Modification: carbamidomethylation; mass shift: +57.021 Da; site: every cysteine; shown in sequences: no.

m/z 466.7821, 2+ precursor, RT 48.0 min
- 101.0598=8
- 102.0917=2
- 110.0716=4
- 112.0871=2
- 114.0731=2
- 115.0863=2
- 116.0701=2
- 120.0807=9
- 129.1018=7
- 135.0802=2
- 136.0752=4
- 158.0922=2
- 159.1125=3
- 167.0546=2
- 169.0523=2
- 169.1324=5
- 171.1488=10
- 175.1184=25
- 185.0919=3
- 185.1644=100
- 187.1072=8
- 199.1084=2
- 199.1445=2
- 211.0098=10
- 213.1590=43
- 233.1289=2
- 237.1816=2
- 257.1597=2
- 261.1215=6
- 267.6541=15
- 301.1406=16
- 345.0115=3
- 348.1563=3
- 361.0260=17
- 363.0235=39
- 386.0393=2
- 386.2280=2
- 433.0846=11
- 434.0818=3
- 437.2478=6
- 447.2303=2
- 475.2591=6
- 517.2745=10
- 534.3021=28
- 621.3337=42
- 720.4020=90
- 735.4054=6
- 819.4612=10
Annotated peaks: 112.0871 [Imm-R-NH3]; 136.0752 [Imm-Y]; 158.0922 [y1-NH3]; 159.1125 [int(VS-CO)]; 171.1488 [int(VV-CO)]; 175.1184 [y1]; 185.0919 [int(SP)]; 185.1644 [a2]; 187.1072 [int(VS)]; 199.1445 [int(VV)]; 213.1590 [b2]; 233.1289 [int(PY-CO)]; 257.1597 [y2-NH3]; 261.1215 [int(PY)]; 267.6541 [y4++]; 348.1563 [int(SPY)]; 437.2478 [y3]; 517.2745 [y4-NH3]; 534.3021 [y4]; 621.3337 [y5]; 720.4020 [y6]
Candidates, best first:
1) LVVSPYVR - 99%
Chemical formula: C44H73N11O11
Calculated monoisotopic mass: 931.5491 Da
Matched intensity: 69%
Bond coverage: 5 of 7
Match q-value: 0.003
Termini: one end was not made by the enzyme
Stretches of unproven order: L1-V2, Y6-V7

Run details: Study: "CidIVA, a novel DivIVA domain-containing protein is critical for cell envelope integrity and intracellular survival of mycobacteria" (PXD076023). Recorded for this sample: organism: Mycobacterium smegmatis; material: cell lysate immunoprecipitate; treatment: anti-FLAG pull-down; time: 12 h growth. The proteins underwent trypsin digestion. The peptide ions were fragmented by HCD; the mass spectrometer was orbitrap.